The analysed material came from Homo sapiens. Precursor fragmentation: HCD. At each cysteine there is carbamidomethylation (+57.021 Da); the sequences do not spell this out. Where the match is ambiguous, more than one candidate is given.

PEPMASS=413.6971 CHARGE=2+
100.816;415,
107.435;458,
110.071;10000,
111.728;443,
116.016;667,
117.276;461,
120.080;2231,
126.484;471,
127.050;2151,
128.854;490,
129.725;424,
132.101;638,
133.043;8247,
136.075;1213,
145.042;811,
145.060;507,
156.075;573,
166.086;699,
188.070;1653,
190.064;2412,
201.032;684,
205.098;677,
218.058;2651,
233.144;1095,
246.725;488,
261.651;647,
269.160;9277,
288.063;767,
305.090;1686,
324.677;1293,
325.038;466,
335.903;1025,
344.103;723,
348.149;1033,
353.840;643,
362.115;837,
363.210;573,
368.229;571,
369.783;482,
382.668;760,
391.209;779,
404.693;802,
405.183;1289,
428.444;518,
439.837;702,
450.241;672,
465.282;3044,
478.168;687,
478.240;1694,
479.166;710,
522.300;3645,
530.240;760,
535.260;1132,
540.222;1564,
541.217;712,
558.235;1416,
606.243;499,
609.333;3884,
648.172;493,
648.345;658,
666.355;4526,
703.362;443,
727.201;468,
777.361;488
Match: CGSGPVHI
Probability: 0.99
Modifications: only the fixed ones; Precursor mass error: -0.8 ppm; Explained intensity: 71%; Neutral mass: 825.380 Da; Residues whose order the peaks leave open: none
Assignments: y1+ (132.101); y2+ (269.160); y3+ (368.229); y4+ (465.282); y4++ (233.144); y5+ (522.300); y5++ (261.651); y6+ (609.333); y7+ (666.355); b2+ (218.058); b3+ (305.090); b4+ (362.115); b6+ (558.235); b7++ (348.149); y7-H2O+ (648.345); y7-H2O++ (324.677); b4-H2O+ (344.103); b6-H2O+ (540.222); a1+ (133.043); a2+ (190.064); a6+ (530.240); precursor-H2O++ (404.693); precursor-NH3++ (405.183); internal GS-H2O (127.050); internal GS (145.060); internal GPVH (391.209); Imm-H (110.071)